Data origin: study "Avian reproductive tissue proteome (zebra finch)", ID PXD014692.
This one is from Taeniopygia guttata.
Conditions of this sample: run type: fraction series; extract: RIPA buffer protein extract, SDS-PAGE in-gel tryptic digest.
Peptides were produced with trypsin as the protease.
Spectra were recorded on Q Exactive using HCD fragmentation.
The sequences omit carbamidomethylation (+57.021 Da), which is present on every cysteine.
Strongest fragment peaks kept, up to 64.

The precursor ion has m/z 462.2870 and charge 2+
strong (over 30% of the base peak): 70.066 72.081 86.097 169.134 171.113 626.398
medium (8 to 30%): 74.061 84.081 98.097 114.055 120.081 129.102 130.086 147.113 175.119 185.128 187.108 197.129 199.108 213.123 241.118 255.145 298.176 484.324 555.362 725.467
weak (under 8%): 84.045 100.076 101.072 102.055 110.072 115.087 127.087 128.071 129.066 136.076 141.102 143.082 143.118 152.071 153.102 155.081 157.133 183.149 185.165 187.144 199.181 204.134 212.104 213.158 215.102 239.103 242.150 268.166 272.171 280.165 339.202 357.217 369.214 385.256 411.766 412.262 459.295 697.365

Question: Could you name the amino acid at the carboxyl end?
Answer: R (arginine).

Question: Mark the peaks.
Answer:
  175.119 y1
  272.171 y2
  385.256 y3
  484.324 y4
  555.362 y5
  626.398 y6
  725.467 y7
  411.766 y8++
  199.108 b2
  298.176 b3
  369.214 b4
  255.145 y2-NH3
  280.165 b3-H2O
  74.061 a1
  171.113 a2
  115.087 AA-CO internal
  143.082 AA internal
  169.134 PV-CO internal
  185.165 VL-CO internal
  197.129 PV internal
  213.158 VL internal
  242.150 VAA internal
  268.166 PVA internal
  339.202 PVAA internal
  70.066 P immonium
  72.081 V immonium
  86.097 L/I immonium

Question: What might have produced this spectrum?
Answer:
1. TPVAAVLPR (0.99)

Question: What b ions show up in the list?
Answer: b2, b3 and b4.

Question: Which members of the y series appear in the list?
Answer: y1, y2, y3, y4, y5, y6, y7 and y8.

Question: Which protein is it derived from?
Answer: bis(5'-adenosyl)-triphosphatase (ENPP4, H0ZSP1), residues 279 to 287.